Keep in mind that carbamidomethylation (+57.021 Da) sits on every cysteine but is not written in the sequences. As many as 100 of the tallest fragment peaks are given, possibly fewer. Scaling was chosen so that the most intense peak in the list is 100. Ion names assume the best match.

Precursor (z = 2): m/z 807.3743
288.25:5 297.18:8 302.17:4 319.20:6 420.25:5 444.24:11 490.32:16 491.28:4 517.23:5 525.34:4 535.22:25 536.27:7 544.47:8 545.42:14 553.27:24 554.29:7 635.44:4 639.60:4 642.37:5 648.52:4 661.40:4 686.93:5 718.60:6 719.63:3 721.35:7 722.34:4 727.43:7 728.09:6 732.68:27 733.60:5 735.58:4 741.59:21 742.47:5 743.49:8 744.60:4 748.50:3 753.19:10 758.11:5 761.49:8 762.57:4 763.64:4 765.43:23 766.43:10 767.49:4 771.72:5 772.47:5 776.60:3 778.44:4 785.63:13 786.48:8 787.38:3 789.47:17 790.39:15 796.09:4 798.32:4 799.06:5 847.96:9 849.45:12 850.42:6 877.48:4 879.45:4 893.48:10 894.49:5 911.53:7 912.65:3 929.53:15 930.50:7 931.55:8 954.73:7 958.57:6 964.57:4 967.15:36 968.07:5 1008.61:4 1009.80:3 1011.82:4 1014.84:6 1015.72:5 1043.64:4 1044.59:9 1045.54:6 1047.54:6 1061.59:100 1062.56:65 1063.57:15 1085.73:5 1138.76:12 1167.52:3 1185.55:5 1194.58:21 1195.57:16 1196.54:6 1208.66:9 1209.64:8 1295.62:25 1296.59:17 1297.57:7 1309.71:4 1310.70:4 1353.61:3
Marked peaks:
319.20 → y(2)
420.25 → y(3)
765.43 → y(6)
893.48 → y(7)
964.57 → y(8)
1061.59 → y(9)
1208.66 → y(10)
1309.71 → y(11)
553.27 → b(5)
721.35 → b(7)
849.45 → b(8)
1047.54 → b(10)
1194.58 → b(11)
1295.62 → b(12)
741.59 → b(13)(2+)
302.17 → y(2)-NH3
1043.64 → y(9)-H2O
1044.59 → y(9)-NH3
535.22 → b(5)-H2O
929.53 → b(9)-NH3
525.34 → a(5)
554.29 → b(5) iso1
722.34 → b(7) iso1
766.43 → y(6) iso1
850.42 → b(8) iso1
894.49 → y(7) iso1
930.50 → b(9)-NH3 iso1
1045.54 → y(9)-NH3 iso1
1062.56 → y(9) iso1
1195.57 → b(11) iso1
1209.64 → y(10) iso1
1296.59 → b(12) iso1
1310.70 → y(11) iso1
Sequence: SGCTFPAKPTFTWN
ID confidence: 0.99
PTMs: only the fixed ones
Intensity explained: 51%
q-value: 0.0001
Protein: Adenosine kinase (CHLRE_03g204601v5, A0A2K3DZ72)
Order taken from the database: S1-C3, P9-T10

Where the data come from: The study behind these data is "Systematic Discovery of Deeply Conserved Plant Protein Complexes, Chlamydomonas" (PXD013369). Sample source (organism): Chlamydomonas reinhardtii. The sample: run type: fraction series; material: whole cells; fraction: 50. Peptides were generated by digestion with trypsin. Fragmentation = CID. Low-resolution MS/MS; allow 0.5 m/z on fragment masses.